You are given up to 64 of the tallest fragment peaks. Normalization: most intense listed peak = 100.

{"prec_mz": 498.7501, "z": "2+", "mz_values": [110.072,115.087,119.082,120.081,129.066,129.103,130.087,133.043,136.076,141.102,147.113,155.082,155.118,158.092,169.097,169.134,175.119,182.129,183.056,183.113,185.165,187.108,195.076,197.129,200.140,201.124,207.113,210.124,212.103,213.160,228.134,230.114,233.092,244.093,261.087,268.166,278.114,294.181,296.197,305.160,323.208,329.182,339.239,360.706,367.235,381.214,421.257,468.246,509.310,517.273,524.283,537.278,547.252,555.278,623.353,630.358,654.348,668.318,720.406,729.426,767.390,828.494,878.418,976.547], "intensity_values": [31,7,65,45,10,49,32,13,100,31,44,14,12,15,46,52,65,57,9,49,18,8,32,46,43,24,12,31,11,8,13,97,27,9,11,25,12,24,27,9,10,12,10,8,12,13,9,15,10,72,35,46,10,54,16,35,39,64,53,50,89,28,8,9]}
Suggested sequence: TQVMGASFR
Confidence: confident, 99%
Other contenders: nothing close
Modified residues: none; Elemental formula: C42H69N13O13S; Calculated mass: 995.4859 Da; Precursor error: -0.2 ppm; Measured neutral mass: 995.486 Da
Fragment matches:
m/z 120.081: imm. F
m/z 158.092: y1-NH3
m/z 175.119: y1
m/z 212.103: b2-H2O
m/z 230.114: b2
m/z 305.160: y2-NH3
m/z 329.182: b3
m/z 537.278: y5
m/z 668.318: y6
m/z 767.390: y7
m/z 878.418: y8-NH3

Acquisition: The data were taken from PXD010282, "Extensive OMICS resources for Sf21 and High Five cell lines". The study covers Spodoptera frugiperda and Trichoplusia ni. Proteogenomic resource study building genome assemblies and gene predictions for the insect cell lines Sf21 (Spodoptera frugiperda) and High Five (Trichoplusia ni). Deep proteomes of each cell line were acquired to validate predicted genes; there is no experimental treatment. Conditions of this sample: strain: Sf21; material: cells; extract: tryptic peptides, high pH reversed-phase prefractionated; method: MaxQuant Andromeda peak list, HCD FTMS. For digestion, trypsin was used. The software merged each recognised isotope cluster into one peak at charge 1.